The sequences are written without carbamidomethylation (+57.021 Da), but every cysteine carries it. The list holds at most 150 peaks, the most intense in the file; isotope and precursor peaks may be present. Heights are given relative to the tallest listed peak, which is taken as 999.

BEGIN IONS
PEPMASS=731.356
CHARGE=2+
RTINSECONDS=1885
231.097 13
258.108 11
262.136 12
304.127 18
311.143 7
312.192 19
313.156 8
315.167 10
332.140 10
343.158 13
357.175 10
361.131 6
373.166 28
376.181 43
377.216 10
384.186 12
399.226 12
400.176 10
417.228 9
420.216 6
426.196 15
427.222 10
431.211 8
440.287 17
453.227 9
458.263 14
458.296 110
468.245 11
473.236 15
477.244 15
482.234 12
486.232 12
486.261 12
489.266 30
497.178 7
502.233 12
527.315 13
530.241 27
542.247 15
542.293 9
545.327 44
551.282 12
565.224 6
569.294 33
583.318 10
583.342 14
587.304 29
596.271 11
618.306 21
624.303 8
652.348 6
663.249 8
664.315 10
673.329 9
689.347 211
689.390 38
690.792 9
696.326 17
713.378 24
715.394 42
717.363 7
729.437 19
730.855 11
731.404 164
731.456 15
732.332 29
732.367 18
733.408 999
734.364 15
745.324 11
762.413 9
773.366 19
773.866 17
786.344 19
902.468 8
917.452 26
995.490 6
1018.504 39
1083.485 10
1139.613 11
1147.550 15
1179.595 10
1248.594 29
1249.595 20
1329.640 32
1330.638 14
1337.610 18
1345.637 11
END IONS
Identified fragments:
m/z 262.14: y2 +DK
m/z 376.18: y3 +N
m/z 489.27: y4 +I
m/z 618.31: y5 +E
m/z 689.35: y6 +A
m/z 917.45: y8 +DI
m/z 1018.50: y9 +T
m/z 1147.55: y10 +E
m/z 1248.59: y11 +T
m/z 315.17: b3 +NVT
m/z 773.37: b7
m/z 1329.64: y12-H2O
m/z 426.20: b4-H2O
m/z 343.16: internal IND
m/z 357.18: internal EIN
m/z 431.21: internal VTET
m/z 1249.60: y11 iso1
m/z 1330.64: y12-H2O iso1
Peptide call: NVTETDIAEINDK
Match confidence: confident
Could also be: none found
Monoisotopic mass: 1460.6995 Da | Share of listed intensity explained: 20% | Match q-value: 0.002 | Order not shown by the fragments: N1-V2, D6-I7, D12-K13

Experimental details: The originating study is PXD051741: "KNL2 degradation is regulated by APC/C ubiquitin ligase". Sample origin: Arabidopsis thaliana. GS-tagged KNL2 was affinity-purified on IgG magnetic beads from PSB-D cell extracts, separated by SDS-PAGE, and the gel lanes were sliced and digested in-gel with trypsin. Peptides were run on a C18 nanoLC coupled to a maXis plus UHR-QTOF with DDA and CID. Sample details: extract: IgG bead affinity purification, in-gel tryptic digest. Proteolytic enzyme: trypsin. Spectra from maXis.